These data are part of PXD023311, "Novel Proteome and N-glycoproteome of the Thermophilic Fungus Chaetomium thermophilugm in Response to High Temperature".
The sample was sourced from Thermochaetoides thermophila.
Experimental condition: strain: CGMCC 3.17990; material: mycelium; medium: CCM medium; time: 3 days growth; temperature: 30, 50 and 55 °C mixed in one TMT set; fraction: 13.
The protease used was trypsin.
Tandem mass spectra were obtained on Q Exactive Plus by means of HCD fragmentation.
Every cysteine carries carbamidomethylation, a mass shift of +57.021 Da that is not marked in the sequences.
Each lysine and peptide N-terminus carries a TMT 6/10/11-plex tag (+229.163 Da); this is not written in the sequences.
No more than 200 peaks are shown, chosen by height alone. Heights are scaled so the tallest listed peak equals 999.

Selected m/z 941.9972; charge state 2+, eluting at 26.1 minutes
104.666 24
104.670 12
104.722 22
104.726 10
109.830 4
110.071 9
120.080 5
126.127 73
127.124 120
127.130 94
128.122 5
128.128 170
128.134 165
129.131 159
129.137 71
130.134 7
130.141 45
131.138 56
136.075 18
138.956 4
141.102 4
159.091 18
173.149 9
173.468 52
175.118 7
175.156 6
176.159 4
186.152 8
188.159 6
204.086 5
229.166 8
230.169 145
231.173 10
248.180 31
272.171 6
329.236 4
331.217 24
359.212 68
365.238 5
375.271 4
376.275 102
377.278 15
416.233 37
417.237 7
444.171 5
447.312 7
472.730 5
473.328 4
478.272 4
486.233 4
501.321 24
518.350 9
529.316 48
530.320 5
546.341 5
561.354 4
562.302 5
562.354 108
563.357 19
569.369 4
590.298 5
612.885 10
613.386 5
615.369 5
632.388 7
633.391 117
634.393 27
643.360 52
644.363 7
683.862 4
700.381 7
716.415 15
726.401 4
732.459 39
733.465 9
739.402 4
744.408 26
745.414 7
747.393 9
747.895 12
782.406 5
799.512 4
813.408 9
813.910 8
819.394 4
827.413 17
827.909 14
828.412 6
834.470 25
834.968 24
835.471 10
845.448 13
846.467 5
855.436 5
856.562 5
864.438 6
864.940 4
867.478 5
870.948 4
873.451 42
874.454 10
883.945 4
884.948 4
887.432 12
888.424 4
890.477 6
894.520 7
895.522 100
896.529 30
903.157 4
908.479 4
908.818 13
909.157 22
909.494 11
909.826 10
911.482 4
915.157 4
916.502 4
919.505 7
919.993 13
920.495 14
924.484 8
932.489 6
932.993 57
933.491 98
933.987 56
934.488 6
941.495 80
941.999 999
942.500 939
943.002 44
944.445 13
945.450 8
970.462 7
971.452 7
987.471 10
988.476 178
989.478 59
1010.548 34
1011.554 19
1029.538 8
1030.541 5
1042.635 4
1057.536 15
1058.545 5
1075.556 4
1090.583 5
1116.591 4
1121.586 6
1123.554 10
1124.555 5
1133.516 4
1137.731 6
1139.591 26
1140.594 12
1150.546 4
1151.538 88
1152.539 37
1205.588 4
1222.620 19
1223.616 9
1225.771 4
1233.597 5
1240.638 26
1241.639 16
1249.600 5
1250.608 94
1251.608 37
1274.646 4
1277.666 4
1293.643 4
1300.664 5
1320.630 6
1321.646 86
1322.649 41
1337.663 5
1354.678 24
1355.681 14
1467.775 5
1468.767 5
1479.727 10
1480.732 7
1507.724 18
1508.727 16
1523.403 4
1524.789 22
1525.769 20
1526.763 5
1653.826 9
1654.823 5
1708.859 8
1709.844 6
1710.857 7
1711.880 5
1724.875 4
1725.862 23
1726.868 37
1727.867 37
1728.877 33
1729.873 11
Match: EGLNTEDYVAWK
Reliability: confident, 99%
PTMs: only the fixed ones; Elemental formula: C80[13C]8H133N17[15N]2O26; Calculated mass: 1881.9878 Da; Bonds covered: 11 of 11; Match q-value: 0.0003; Measured neutral mass: 1881.980 Da; Order not shown by the fragments: none
Interpreted peaks: 376.275 -> y1 | 562.354 -> y2 | 633.391 -> y3 | 732.459 -> y4 | 895.522 -> y5 | 1010.548 -> y6 | 1139.591 -> y7 | 1240.638 -> y8 | 1354.678 -> y9 | 1467.775 -> y10 | 1524.789 -> y11 | 359.212 -> b1 | 416.233 -> b2 | 529.316 -> b3 | 643.360 -> b4 | 744.408 -> b5 | 873.451 -> b6 | 988.476 -> b7 | 1151.538 -> b8 | 1250.608 -> b9 | 1321.646 -> b10 | 1507.724 -> b11 | 1121.586 -> y7-H2O | 1222.620 -> y8-H2O | 1337.663 -> y9-NH3 | 726.401 -> b5-H2O | 855.436 -> b6-H2O | 970.462 -> b7-H2O | 971.452 -> b7-NH3 | 331.217 -> a1 | 501.321 -> a3 | 615.369 -> a4 | 716.415 -> a5 | 1293.643 -> a10 | 1479.727 -> a11 | 932.993 -> prec-H2O^2+ | 933.491 -> prec-NH3^2+ | 941.999 -> prec^2+ | 136.075 -> imm Y | 159.091 -> imm W | 230.169 -> cleaved tag | 126.127 -> reporter ion | 127.124 -> reporter ion | 127.130 -> reporter ion | 128.122 -> reporter ion | 128.128 -> reporter ion | 128.134 -> reporter ion | 129.131 -> reporter ion | 129.137 -> reporter ion | 130.134 -> reporter ion | 130.141 -> reporter ion | 131.138 -> reporter ion | 231.173 -> cleaved tag isotope | 377.278 -> y1 isotope | 417.237 -> b2 isotope | 530.320 -> b3 isotope | 563.357 -> y2 isotope | 634.393 -> y3 isotope | 644.363 -> b4 isotope | 733.465 -> y4 isotope | 745.414 -> b5 isotope | 874.454 -> b6 isotope | 896.529 -> y5 isotope | 933.987 -> prec-NH3^2+ isotope | 934.488 -> prec-NH3^2+ 2nd isotope | 942.500 -> prec^2+ isotope | 943.002 -> prec^2+ 2nd isotope | 989.478 -> b7 isotope | 1011.554 -> y6 isotope | 1140.594 -> y7 isotope | 1152.539 -> b8 isotope | 1223.616 -> y8-H2O isotope | 1241.639 -> y8 isotope | 1251.608 -> b9 isotope | 1322.649 -> b10 isotope | 1355.681 -> y9 isotope | 1468.767 -> y10 isotope | 1480.732 -> a11 isotope | 1508.727 -> b11 isotope